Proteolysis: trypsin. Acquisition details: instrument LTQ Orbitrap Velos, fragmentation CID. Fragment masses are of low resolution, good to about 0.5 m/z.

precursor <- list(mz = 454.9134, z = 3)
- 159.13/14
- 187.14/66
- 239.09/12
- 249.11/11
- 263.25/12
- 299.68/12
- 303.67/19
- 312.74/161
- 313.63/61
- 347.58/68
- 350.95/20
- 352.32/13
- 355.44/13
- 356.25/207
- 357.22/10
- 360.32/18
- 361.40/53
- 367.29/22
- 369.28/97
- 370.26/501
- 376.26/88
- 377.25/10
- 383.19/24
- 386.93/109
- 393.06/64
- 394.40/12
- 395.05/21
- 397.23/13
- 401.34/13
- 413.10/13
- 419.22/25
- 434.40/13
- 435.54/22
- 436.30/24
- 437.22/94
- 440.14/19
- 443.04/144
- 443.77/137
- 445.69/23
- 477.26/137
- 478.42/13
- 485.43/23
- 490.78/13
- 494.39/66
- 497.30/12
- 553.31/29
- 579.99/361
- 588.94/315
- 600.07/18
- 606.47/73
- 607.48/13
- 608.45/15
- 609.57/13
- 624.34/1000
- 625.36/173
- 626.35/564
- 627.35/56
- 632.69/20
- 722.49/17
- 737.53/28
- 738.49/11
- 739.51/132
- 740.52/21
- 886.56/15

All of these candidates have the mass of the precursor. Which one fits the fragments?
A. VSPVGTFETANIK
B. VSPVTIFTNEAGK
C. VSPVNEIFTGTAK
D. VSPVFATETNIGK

Answer C: VSPVNEIFTGTAK. The b and y ions that match come to 7 for A, 6 for B, 16 for C and 6 for D.

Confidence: 0.99
Ions assigned: b2 = 187.14, y6 2+ = 312.74, y7 2+ = 369.28, b7 2+ = 370.26, y4 = 376.26, y4 M+1 = 377.25, b4 = 383.19, b8 2+ = 443.77, y5 = 477.26, y5 M+1 = 478.42, b9-H2O 2+ = 485.43, b9 2+ = 494.39, y11-H2O 2+ = 579.99, y11 2+ = 588.94, y6 = 624.34, y6 M+1 = 625.36, b6 = 626.35, b6 M+1 = 627.35, y7 = 737.53, y7 M+1 = 738.49, b7 = 739.51, b7 M+1 = 740.52